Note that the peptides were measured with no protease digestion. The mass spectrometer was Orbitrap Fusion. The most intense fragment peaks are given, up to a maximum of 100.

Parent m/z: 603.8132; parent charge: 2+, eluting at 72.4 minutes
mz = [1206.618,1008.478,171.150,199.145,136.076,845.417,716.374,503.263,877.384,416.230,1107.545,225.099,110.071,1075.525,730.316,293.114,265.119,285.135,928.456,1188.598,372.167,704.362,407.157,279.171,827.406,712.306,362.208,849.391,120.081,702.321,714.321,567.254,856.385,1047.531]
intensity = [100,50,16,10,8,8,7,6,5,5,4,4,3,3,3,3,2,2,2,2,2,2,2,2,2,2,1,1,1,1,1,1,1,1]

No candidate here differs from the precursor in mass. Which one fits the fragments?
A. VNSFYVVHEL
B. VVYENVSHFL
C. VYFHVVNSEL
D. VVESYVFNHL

B, peptide VVYENVSHFL. b and y ions matched in the spectrum: 2 for A, 12 for B, 2 for C and 4 for D.

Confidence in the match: confident, 99%
Peak labels: {"110.071": "imm. H", "120.081": "imm. F", "136.076": "imm. Y", "171.150": "a2", "199.145": "b2", "225.099": "int. SH", "265.119": "int. YE-CO", "279.171": "y2", "285.135": "int. HF", "293.114": "int. YE", "362.208": "b3", "372.167": "int. SHF", "407.157": "int. YEN", "416.230": "y3", "503.263": "y4", "704.362": "b6", "716.374": "y6", "827.406": "y7-H2O", "845.417": "y7", "928.456": "b8", "1008.478": "y8", "1047.531": "a9", "1075.525": "b9", "1107.545": "y9", "1206.618": "precursor"}